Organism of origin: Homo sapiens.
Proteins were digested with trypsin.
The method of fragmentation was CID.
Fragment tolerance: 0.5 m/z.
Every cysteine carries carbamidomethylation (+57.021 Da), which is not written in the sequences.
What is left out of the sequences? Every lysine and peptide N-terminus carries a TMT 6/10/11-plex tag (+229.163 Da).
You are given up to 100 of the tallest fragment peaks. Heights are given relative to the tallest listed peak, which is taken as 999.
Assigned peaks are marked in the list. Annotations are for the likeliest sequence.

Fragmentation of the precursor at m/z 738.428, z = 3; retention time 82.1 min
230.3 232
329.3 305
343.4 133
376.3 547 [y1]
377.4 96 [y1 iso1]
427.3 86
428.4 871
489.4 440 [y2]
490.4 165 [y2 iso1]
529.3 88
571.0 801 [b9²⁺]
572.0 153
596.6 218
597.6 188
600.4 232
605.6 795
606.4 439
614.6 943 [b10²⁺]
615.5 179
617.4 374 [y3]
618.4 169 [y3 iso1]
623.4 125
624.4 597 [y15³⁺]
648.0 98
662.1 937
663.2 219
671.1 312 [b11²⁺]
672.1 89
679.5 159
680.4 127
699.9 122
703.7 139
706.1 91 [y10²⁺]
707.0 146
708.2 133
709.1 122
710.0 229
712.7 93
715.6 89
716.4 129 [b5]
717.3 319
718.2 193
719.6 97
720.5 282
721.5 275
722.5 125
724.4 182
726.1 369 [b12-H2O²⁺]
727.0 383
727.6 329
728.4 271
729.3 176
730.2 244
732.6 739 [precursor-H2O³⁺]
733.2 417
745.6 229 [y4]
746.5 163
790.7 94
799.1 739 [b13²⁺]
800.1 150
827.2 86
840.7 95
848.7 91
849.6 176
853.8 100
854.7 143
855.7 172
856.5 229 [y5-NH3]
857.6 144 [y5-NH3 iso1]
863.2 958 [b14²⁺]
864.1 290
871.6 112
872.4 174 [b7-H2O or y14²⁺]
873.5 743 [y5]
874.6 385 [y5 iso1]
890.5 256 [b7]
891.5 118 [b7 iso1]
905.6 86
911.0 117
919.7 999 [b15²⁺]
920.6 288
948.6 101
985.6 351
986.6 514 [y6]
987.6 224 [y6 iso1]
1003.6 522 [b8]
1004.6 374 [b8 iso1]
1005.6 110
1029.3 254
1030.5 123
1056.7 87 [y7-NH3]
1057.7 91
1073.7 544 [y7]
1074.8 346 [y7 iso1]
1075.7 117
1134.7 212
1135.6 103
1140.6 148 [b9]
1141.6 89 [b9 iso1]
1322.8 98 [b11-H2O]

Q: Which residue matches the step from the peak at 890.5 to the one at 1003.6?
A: Gap of 113.1 observed, consistent with residue mass 113.1 for leucine or isoleucine (L/I).

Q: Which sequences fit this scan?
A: LQSSASSIHSLQQQLK
ID confidence: 99%
Other candidates: none close

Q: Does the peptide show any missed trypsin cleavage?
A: Zero.

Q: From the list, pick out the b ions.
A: b5, b7, b8, b9, b10, b11, b13, b14 and b15.

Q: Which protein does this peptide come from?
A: Ubiquitin-conjugating enzyme E2 variant 3 (UEVLD, Q8IX04), residues 455 to 470.